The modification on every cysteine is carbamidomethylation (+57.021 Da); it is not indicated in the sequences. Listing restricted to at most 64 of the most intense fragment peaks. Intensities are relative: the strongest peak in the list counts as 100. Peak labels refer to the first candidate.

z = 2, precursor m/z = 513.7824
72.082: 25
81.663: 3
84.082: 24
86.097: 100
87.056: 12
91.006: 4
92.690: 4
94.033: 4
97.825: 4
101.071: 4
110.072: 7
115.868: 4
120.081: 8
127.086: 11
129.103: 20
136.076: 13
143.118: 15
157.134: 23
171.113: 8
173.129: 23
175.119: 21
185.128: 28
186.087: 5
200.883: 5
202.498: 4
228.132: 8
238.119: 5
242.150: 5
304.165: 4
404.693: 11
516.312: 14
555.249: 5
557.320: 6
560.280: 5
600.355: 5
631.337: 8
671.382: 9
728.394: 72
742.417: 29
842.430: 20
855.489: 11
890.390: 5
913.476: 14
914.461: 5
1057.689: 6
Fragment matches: -
Ranked matches: not identified
Observed mass: 1025.550 Da

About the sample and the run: Sample origin: Pseudomonas aeruginosa BWHPSA046. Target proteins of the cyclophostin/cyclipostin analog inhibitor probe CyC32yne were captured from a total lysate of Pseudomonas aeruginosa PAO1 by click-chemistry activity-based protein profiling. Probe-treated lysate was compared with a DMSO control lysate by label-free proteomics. Recorded for this sample: strain: PAO1; material: total cell lysate; extract: streptavidin enrichment of desthiobiotin-clicked proteins. Digested with trypsin. The spectra were recorded on Q Exactive Plus. Peaks come from MaxQuant's processed lists, in which most multiply charged fragments are given as 1+.